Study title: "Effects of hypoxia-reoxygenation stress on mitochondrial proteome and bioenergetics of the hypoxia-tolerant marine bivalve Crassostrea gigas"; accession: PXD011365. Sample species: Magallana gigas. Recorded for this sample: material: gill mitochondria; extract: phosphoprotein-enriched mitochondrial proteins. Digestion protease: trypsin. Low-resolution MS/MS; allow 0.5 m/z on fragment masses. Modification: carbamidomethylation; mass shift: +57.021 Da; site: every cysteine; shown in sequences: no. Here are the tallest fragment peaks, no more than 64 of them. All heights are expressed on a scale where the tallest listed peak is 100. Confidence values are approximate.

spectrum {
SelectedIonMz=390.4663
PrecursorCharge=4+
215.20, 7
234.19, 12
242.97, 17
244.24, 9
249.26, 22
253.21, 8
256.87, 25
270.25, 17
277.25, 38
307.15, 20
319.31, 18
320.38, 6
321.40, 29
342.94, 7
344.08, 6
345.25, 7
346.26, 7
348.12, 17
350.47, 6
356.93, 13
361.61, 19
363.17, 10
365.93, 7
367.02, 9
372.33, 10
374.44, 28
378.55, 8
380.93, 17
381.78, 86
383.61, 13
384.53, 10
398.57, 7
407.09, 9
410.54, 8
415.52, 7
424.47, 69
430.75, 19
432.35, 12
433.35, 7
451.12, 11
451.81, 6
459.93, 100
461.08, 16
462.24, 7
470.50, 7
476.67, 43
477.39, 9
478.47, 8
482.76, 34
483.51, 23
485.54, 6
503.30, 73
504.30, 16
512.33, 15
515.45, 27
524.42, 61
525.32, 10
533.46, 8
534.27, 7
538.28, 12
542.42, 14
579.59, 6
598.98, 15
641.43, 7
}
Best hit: IRLEEADKQIESK (confident)
Mods: none | Formula: C66H115N19O24 | Calculated monoisotopic mass: 1557.8362 Da | Cleavages seen: 9 of 12 | Measured neutral mass: 1557.836 Da
Labelled peaks: [(459.93, "y_8 2+"), (424.47, "y_7 2+"), (524.42, "y_9 2+"), (482.76, "y_12 3+"), (321.40, "b_5 2+"), (256.87, "b_4 2+"), (270.25, "b_2"), (512.33, "b_4"), (598.98, "b_10 2+"), (542.42, "b_9 2+"), (356.93, "b_6 2+"), (234.19, "y_2"), (363.17, "y_3"), (367.02, "y_6 2+"), (253.21, "b_2-NH3"), (641.43, "b_5"), (345.25, "y_3-H2O")]